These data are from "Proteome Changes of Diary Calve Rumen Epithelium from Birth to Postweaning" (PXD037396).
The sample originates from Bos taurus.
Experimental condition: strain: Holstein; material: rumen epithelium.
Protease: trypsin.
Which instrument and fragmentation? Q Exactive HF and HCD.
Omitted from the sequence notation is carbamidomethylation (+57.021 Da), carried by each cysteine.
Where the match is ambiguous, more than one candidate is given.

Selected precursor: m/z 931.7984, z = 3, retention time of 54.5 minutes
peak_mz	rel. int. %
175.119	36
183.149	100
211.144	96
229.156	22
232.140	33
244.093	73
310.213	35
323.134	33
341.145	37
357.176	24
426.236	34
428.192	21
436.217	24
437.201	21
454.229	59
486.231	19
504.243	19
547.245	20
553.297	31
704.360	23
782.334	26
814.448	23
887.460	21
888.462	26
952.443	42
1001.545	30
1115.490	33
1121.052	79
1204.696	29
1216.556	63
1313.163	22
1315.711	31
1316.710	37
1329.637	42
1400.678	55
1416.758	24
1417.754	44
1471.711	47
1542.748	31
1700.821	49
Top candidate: ENPLVPIGCLGTAAALTYGLYCFHR
Certainty: 99%
Formula: C126H193N33O35S2
Precursor error: -1.6 ppm
Protein match: HIG1 domain family, member 2A (HIGD2A, Q05AT5)
Species: Bos taurus
Explained peaks: 183.15 internal-PL-CO | 211.14 internal-PL | 1121.05 y20^2 | 244.09 b2 | 1216.56 y9 | 454.23 b4 | 1400.68 y11 | 1700.82 y15 | 1471.71 y12 | 1329.64 y10 | 952.44 y7 | 341.15 b3 | 175.12 y1 | 310.21 internal-PLV | 426.24 a4 | 323.13 b3-H2O | 553.30 b5 | 1542.75 y13 | 782.33 y5 | 436.22 b4-H2O | 428.19 internal-PIGC | 437.20 b4-NH3